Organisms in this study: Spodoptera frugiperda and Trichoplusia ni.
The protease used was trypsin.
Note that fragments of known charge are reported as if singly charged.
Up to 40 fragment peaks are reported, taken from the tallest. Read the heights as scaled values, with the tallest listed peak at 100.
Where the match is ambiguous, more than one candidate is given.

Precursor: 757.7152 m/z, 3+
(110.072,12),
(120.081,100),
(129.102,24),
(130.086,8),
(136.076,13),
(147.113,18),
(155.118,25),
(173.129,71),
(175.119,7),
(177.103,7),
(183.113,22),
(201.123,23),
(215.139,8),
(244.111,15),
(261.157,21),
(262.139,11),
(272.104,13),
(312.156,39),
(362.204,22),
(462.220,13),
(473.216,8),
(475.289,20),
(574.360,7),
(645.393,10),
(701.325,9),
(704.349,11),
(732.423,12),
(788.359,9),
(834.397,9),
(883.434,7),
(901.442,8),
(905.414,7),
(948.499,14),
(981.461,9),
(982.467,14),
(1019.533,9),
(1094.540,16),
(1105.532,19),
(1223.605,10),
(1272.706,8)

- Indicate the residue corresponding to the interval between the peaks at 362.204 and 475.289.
  A difference of 113.085 is observed; it matches leucine or isoleucine (L/I), residue mass 113.084.

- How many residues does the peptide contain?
  Peptide length = 21 residues.

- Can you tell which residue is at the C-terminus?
  Lysine, i.e. K.

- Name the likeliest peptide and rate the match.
  TVFTDHSLFGFADTSAVLTNK [very high, 99%]

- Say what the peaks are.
  110.07 Imm-H; 120.08 Imm-F; 129.10 y1-18; 130.09 y1-17; 147.11 y1; 173.13 a2; 183.11 b2-18; 201.12 b2; 215.14 internal LT; 261.16 y2; 362.20 y3; 475.29 y4; 574.36 y5; 645.39 y6; 701.33 b6; 732.42 y7; 788.36 b7; 883.43 b8-18; 901.44 b8; 948.50 y9; 1019.53 y10; 1105.53 b10